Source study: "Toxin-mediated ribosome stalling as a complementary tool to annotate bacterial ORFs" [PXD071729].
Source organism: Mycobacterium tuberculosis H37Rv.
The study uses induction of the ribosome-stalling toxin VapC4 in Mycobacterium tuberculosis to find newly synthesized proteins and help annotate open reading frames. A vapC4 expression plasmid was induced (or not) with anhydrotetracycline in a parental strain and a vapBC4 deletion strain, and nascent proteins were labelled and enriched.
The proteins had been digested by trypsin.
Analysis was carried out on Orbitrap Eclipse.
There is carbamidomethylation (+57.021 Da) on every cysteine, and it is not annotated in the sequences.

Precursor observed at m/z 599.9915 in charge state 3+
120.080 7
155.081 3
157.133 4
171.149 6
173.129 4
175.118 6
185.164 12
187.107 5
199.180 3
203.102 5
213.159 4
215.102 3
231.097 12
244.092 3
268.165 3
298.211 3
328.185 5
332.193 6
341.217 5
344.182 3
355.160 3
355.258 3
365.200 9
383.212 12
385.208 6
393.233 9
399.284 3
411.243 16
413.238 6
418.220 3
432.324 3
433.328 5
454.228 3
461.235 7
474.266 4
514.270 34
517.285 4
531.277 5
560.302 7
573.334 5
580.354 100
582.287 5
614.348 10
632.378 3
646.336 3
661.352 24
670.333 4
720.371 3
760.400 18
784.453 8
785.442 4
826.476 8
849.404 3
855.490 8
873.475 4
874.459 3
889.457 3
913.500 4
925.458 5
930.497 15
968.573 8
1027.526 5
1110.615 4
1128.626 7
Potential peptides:
1) VLDVDQPTGLVTVEGGAK, high
Mods: none; Calculated mass: 1796.9520 Da; Mass error: +0.4 ppm; Share of listed intensity explained: 19%; Cleavages seen: 8 of 17; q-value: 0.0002; Protein match: L-gulono-1,4-lactone dehydrogenase (Rv1771, P9WIT3); Protein's organism: Mycobacterium tuberculosis; Neutral mass: 1796.953 Da
Fragment assignments:
120.080 7 n/a
155.081 3 n/a
157.133 4 n/a
171.149 6 n/a
173.129 4 n/a
175.118 6 n/a
185.164 12 a2
187.107 5 n/a
199.180 3 n/a
203.102 5 n/a
213.159 4 b2
215.102 3 n/a
231.097 12 n/a
244.092 3 n/a
268.165 3 n/a
298.211 3 n/a
328.185 5 b3
332.193 6 y4
341.217 5 n/a
344.182 3 n/a
355.160 3 n/a
355.258 3 n/a
365.200 9 n/a
383.212 12 n/a
385.208 6 n/a
393.233 9 n/a
399.284 3 n/a
411.243 16 n/a
413.238 6 n/a
418.220 3 n/a
432.324 3 n/a
433.328 5 n/a
454.228 3 n/a
461.235 7 y5
474.266 4 n/a
514.270 34 n/a
517.285 4 n/a
531.277 5 n/a
560.302 7 y6
573.334 5 n/a
580.354 100 n/a
582.287 5 n/a
614.348 10 n/a
632.378 3 n/a
646.336 3 n/a
661.352 24 y7
670.333 4 b6
720.371 3 n/a
760.400 18 n/a
784.453 8 n/a
785.442 4 n/a
826.476 8 n/a
849.404 3 n/a
855.490 8 y9-H2O
873.475 4 n/a
874.459 3 n/a
889.457 3 n/a
913.500 4 y10-NH3
925.458 5 b9
930.497 15 n/a
968.573 8 n/a
1027.526 5 n/a
1110.615 4 y12-H2O
1128.626 7 y12